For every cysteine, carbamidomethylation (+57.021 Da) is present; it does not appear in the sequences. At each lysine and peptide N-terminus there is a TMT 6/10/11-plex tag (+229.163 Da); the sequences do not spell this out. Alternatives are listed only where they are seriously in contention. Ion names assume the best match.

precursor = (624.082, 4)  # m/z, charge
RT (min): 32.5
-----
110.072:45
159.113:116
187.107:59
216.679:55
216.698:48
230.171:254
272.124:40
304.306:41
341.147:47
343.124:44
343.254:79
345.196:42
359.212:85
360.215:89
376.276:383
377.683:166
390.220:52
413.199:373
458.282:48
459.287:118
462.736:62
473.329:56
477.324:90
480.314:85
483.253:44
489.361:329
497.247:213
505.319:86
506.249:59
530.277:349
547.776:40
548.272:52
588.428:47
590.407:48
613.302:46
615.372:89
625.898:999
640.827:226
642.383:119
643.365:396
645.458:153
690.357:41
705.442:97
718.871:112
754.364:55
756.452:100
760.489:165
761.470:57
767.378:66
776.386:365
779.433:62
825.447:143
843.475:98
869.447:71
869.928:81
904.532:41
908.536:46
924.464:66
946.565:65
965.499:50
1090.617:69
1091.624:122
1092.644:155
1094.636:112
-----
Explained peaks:
110.07,imm(H)
230.17,cleaved tag
272.12,int VN(+0.98)G
376.28,y_1
390.22,y_4++
483.25,y_6++
505.32,y_2
530.28,b_3
547.78,y_7++
640.83,y_9++
642.38,y_3
643.37,b_4
690.36,y_10++
718.87,y_11++
756.45,b_5
767.38,y_12-H2O++
776.39,y_12++
779.43,y_4
843.48,b_6
965.50,y_6
Match: GDQLLSVN(+0.98)GVSVEGEHHEK (very strong, 98%)
Mods: deamidation on N8
Elemental formula: C101[13C]8H175N27[15N]2O37
Share of listed intensity explained: 37%
Cleavages seen: 14 of 18
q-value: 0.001
Observed mass: 2492.299 Da

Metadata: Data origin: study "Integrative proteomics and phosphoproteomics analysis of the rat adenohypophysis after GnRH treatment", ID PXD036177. The biological source of the sample is Rattus norvegicus. The sample: material: adenohypophysis; multiplexed conditions: negative control and GnRH (gonadorelin) treated. Protein digestion was performed with trypsin. The fragmentation method was HCD, and the measurements were made on Q Exactive HF.